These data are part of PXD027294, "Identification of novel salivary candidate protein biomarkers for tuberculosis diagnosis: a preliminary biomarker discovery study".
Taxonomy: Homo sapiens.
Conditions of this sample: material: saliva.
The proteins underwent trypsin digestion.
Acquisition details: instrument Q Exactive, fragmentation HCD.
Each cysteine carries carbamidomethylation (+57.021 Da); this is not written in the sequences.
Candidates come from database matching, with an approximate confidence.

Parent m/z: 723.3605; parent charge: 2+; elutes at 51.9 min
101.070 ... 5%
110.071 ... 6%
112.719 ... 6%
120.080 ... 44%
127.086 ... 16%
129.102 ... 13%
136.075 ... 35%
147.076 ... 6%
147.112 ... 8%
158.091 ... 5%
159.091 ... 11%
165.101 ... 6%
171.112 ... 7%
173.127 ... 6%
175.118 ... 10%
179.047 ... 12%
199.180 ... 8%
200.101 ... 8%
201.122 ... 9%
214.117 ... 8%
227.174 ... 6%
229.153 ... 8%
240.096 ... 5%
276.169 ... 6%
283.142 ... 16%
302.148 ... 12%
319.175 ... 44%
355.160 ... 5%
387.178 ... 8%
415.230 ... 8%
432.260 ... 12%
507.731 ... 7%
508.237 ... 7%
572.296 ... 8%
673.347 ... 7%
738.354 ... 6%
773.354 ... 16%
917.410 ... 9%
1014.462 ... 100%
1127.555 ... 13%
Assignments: 175.118: y1; 773.354: y7; 387.178: y7++; 917.410: y9; 1014.462: y10; 507.731: y10++; 1127.555: y11; 319.175: b2; 432.260: b3; 158.091: y1-NH3; 302.148: b2-NH3; 415.230: b3-NH3; 120.080: imm. F; 508.237: y10++ M+1
ID: FK(+43.01)IPGSPPESMGR, 0.30 / (+43.01)-FKIPGSPPESMGR, 0.10
Observed mass: 1444.706 Da